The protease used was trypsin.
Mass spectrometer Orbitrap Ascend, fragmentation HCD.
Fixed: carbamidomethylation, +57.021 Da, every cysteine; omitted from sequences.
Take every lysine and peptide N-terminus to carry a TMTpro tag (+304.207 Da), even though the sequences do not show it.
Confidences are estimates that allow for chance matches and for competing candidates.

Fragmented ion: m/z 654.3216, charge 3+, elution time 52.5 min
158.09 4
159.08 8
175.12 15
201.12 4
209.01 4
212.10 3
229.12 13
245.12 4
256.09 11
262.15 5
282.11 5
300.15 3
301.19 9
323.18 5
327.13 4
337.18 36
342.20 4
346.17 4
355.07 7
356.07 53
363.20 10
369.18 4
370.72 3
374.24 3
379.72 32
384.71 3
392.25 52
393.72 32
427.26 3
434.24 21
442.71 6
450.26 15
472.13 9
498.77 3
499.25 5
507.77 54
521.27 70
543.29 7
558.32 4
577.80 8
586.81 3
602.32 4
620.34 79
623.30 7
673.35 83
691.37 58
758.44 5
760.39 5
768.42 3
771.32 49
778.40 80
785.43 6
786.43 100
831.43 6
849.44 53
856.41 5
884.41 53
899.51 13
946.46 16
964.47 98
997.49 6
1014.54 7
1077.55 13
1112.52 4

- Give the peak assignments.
  786.43 → b5-H3PO4
964.47 → y10
673.35 → b4-H3PO4
778.40 → y8
620.34 → y6
521.27 → y5
691.37 → y7
849.44 → y9
884.41 → b5
392.25 → b1
771.32 → b4
434.24 → y4
946.46 → y10-H2O
175.12 → y1
229.12 → int(DL)
899.51 → b6-H3PO4
1077.55 → y11
363.20 → y3
159.08 → int(AS)
1014.54 → b7-H3PO4
831.43 → y9-H2O
997.49 → b6
262.15 → y2
856.41 → a5
760.39 → y8-H2O
346.17 → y3-NH3
1112.52 → b7
245.12 → y2-NH3
342.20 → int(DLL)
558.32 → b3-H3PO4
158.09 → y1-NH3
602.32 → y6-H2O
201.12 → int(DL-CO)
586.81 → y12-H2O 2+
300.15 → int(LDA)

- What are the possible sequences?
  SPS[Phospho]DLLDASAVSATSR (0.90); else S[Phospho]PSDLLDASAVSATSR (0.05)
Too few site-determining ions to place the modification firmly.

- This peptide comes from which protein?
  Syntaxin-10 (STX10, O60499), residues 132 to 147.

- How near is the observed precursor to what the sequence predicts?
  Calculation gives m/z 654.3231, hence an error of -2.3 ppm.

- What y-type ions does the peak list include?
  y1, y2, y3, y4, y5, y6, y7, y8, y9, y10 and y11.